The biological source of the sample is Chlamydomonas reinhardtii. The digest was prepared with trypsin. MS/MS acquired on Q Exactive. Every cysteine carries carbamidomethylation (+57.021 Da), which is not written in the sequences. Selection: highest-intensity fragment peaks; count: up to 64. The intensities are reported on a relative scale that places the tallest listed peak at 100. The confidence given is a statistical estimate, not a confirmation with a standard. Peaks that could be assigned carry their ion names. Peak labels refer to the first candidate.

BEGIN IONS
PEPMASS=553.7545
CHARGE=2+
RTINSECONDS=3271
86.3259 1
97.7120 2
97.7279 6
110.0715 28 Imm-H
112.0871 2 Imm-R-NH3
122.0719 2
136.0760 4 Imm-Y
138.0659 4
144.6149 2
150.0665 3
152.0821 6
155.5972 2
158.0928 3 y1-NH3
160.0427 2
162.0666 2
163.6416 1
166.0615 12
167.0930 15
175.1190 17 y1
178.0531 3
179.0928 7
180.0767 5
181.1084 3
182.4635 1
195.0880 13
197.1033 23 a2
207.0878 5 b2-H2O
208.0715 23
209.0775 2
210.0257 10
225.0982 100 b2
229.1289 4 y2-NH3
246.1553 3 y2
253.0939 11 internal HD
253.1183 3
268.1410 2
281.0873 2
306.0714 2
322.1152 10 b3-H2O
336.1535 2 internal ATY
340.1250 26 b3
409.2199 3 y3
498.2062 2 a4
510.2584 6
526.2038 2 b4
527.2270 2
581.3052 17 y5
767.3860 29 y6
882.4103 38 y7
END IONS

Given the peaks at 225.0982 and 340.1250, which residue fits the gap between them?
The peaks are 115.0268 apart, matching aspartate (D) with residue mass 115.0269.

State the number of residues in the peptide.
Residue count: 9.

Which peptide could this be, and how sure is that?
  SHDWATYAR: 0.99